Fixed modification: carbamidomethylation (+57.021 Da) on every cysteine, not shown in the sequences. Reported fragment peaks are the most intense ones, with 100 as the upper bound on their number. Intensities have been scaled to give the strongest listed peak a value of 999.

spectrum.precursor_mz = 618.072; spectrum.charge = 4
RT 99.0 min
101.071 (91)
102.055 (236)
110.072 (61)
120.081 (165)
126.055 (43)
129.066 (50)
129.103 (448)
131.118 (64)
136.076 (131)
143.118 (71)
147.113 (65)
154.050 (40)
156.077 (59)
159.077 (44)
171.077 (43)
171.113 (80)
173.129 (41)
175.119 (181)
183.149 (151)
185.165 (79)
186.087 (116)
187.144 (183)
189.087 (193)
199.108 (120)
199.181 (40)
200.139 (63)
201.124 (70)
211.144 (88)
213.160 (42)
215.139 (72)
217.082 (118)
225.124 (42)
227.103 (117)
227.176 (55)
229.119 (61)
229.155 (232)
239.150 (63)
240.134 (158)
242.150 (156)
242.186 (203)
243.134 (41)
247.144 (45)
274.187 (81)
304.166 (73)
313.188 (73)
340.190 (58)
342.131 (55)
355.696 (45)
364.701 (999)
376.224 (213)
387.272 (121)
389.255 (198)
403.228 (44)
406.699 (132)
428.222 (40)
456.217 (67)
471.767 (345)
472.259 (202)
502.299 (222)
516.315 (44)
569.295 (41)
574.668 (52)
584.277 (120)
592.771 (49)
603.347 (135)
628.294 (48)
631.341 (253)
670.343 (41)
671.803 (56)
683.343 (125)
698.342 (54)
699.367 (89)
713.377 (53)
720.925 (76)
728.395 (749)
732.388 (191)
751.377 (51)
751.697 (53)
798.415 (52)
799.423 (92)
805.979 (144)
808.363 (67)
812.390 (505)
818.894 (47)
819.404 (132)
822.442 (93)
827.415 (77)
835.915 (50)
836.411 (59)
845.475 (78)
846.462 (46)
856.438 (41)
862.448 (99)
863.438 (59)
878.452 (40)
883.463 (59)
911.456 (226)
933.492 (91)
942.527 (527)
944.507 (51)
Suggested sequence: QKTDLEGTAQKLENGGAPEDVLR 90%
Modifications: none
Calculated monoisotopic mass: 2468.2507 Da
Cleavages seen: 7 of 22
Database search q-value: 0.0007
Measured neutral mass: 2468.259 Da
Peak assignments:
a1: 101.07
imm E: 102.06
b2-H2O++: 120.08
y1: 175.12
int GGA: 186.09
b2-H2O: 239.15
b2-NH3: 240.13
int PED: 342.13
y6-H2O++: 355.70
y6++: 364.70
y3: 387.27
y4: 502.30
b5-NH3: 569.30
y5: 631.34
b6-NH3: 698.34
y13++: 699.37
y6: 728.40
y7: 799.42
b16-NH3++: 827.42
b16++: 835.92
b16++ isotope: 836.41
b18-NH3++: 911.46
Looks chimeric with: IQAVIEKKPELSGAVAAK, charge 3, m/z 618.03; its peaks: y1 147.11, b2 242.15, b3 313.19, y6 516.32, y7 603.35, y9 845.48, y10 942.53

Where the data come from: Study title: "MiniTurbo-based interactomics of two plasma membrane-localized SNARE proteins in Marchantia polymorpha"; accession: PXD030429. This sample is of Marchantia polymorpha origin. The protein sample was treated with trypsin for digestion. Measured on Q Exactive (HCD).